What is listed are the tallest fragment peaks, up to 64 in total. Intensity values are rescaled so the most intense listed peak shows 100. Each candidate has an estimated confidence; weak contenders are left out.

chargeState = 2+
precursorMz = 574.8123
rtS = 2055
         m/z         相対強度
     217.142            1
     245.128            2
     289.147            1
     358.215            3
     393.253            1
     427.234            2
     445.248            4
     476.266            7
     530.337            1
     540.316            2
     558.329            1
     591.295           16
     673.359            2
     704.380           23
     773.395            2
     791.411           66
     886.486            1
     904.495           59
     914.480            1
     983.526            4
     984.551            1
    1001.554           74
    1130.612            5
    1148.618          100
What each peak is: y4+ at 476.266 | y5+ at 591.295 | y6+ at 704.380 | y7+ at 791.411 | y8+ at 904.495 | y9+ at 1001.554 | b2+ at 245.128 | b3+ at 358.215 | b4+ at 445.248 | b5+ at 558.329 | b6+ at 673.359 | y7-H2O+ at 773.395 | y8-H2O+ at 886.486 | b4-H2O+ at 427.234 | b5-H2O+ at 540.316 | a5+ at 530.337 | precursor+ at 1148.618
Possible identities:
1. FPLSIDAVMR, probability 99%
Modifications: none | Precursor error: +3.6 ppm | Backbone bonds with an ion: 6 of 9 | Protein: Uncharacterized protein (AM588_10001243, W2KKM9) | Taxon: Phytophthora nicotianae

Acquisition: Material from Phytophthora nicotianae was analysed. Experimental condition: material: zoospore flagella membrane fraction; time: zoospore stage; medium: V8 liquid medium, then 2% water agar for 7 days, zoospores released in water; extract: membrane-enriched (Mem-PER), SDS-PAGE gel band in-gel tryptic digest. Digestion was done with trypsin. Mass spectrometer used: timsTOF Pro.